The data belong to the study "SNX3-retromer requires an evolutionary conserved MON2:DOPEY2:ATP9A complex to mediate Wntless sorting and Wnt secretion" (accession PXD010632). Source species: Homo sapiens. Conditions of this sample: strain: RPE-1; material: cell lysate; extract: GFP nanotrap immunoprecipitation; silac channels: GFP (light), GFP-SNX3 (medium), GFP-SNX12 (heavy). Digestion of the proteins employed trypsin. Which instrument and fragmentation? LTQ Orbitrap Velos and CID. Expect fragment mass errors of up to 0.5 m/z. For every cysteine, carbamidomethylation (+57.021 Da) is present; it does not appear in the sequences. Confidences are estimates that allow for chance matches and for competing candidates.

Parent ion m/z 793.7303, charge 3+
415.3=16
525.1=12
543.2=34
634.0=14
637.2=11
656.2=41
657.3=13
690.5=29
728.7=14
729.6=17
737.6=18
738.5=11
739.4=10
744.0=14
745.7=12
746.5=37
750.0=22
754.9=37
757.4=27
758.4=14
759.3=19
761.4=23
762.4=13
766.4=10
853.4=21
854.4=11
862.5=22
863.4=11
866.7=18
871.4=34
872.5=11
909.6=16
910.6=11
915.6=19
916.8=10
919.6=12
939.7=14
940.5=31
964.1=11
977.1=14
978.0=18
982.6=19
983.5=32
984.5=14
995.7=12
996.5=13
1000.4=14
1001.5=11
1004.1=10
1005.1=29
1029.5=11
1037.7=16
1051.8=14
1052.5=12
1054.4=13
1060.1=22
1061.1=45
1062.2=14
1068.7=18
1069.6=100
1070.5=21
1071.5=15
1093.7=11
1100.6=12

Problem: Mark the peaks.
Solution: 415.3 (y3); 543.2 (y4); 656.2 (y5); 657.3 (y5 M+1); 690.5 (b11++); 746.5 (y12++); 754.9 (b12++); 757.4 (y6); 758.4 (y6 M+1); 853.4 (y7-H2O or b14-H2O++); 862.5 (b14++); 871.4 (y7); 872.5 (y7 M+1); 940.5 (y15++); 1000.4 (y8); 1001.5 (y8 M+1); 1005.1 (y16++); 1069.6 (y17++)

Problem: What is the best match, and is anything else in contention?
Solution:
1. LQEEM(+15.99)LQR(+6.02)EEAENTLQSFR(+6.02): very strong, 99%

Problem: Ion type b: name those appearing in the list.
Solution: b11, b12 and b14.

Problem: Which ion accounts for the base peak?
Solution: You are looking at y17++ at m/z 1069.6, which corresponds to the last 17 residues (EEMLQREEAENTLQSFR), charge 2+.

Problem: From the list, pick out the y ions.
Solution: y3, y4, y5, y6, y7, y8, y12, y15, y16 and y17.

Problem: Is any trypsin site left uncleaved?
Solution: Zero missed sites.